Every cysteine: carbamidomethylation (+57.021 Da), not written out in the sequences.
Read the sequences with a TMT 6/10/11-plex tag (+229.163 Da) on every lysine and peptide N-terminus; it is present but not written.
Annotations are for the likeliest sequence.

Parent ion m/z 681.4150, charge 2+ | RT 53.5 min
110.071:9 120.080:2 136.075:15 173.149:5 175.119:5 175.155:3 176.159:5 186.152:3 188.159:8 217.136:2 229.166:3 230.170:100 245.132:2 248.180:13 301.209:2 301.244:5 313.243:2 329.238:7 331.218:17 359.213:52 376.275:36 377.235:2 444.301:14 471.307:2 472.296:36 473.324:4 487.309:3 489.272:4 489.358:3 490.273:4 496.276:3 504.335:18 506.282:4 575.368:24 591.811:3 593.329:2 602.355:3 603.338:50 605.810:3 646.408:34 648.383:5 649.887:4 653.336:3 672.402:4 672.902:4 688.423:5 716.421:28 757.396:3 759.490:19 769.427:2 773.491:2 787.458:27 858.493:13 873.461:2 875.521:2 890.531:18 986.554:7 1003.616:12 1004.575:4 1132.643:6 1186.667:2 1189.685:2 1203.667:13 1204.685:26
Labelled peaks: 230.170 is tag ion, 359.213 is b1+, 603.338 is b3+, 472.296 is b2+, 376.275 is y1+, 646.408 is y4+, 716.421 is b4+, 787.458 is b5+, 575.368 is y3+, 759.490 is y5+, 504.335 is y2+, 890.531 is y6+, 331.218 is a1+, 444.301 is a2+, 858.493 is b6+, 1003.616 is y7+, 986.554 is b7+, 688.423 is a4+, 672.902 is precursor-NH3++, 487.309 is y2-NH3+, 245.132 is internal IM, 217.136 is internal IM-CO
Ranking: {"EIMIAAQK": 0.99}
Mods: only the fixed ones
Formula: C55[13C]8H110N12[15N]2O16S
Monoisotopic mass: 1360.8154 Da
Mass error: +0.0 ppm
Share of listed intensity explained: 72%
Order taken from the database: none

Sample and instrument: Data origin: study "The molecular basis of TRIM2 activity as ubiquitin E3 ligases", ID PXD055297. Organisms in this study: Homo sapiens and Mus musculus. Sample conditions: method: TMT isobaric labelling, high pH reversed-phase fractionation, nanoLC-MS/MS DDA; fraction: fraction 3. The enzyme used for digestion was trypsin. Tandem mass spectra were obtained by HCD.